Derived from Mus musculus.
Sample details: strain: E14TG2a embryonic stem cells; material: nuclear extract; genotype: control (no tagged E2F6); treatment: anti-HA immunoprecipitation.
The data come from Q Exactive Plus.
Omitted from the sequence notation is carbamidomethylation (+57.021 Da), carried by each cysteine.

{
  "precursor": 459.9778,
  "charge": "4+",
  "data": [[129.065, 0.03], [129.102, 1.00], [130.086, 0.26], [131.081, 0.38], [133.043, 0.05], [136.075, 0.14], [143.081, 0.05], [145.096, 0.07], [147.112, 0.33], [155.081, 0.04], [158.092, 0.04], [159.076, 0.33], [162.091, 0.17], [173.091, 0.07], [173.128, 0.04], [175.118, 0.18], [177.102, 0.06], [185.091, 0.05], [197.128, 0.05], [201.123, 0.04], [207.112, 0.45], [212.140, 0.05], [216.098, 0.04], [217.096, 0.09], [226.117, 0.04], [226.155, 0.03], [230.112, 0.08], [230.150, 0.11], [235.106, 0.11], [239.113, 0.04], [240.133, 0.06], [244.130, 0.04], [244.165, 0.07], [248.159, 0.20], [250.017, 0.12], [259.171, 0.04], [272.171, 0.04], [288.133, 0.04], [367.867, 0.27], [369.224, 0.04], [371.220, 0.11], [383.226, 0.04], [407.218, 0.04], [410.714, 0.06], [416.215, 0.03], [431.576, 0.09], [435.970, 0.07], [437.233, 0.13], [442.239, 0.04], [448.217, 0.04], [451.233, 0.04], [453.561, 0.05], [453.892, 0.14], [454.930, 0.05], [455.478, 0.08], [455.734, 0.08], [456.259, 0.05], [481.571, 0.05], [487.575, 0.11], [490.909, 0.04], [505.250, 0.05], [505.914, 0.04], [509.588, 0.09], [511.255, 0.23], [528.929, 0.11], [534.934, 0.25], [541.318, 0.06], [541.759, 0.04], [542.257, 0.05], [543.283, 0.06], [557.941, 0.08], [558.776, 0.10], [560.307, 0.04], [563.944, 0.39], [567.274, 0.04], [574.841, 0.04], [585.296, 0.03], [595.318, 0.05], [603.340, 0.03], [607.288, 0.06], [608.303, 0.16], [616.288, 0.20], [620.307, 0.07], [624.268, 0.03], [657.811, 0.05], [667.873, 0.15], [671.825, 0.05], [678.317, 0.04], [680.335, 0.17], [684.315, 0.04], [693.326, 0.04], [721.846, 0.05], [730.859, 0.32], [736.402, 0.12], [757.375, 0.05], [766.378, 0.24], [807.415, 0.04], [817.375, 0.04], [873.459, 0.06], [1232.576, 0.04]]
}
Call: FSAATKDNEHKCSLTK 0.99
Monoisotopic mass: 1835.8836 Da
Error: -0.8 ppm
Explained intensity: 65%
Species: Mus musculus
Identified fragments: y1+ (147.112) | y2+ (248.159) | y5+ (608.303) | y6+ (736.402) | y7+ (873.459) | y7++ (437.233) | y9++ (558.776) | y10++ (616.288) | y11++ (680.335) | y11+++ (453.892) | y12++ (730.859) | y12+++ (487.575) | y13++ (766.378) | y13+++ (511.255) | y14+++ (534.934) | y15+++ (563.944) | b2+ (235.106) | y1-H2O+ (129.102) | y1-NH3+ (130.086) | y2-H2O+ (230.150) | y10-H2O++ (607.288) | y11-NH3++ (671.825) | y13-H2O++ (757.375) | b2-H2O+ (217.096) | b3-H2O+ (288.133) | b8-H2O+ (817.375) | a2+ (207.112) | precursor-H2O++++ (455.478) | internal SA-CO (131.081) | internal AA (143.081) | internal AT-CO (145.096) | internal AT-H2O (155.081) | internal SA (159.076) | internal AT (173.091) | internal SL-CO (173.128) | internal SL (201.123) | internal SAA (230.112) | internal KD (244.130) | internal ATKD (416.215) | C(cam) immonium (133.043) | precursor-H2O++++ 13C (455.734)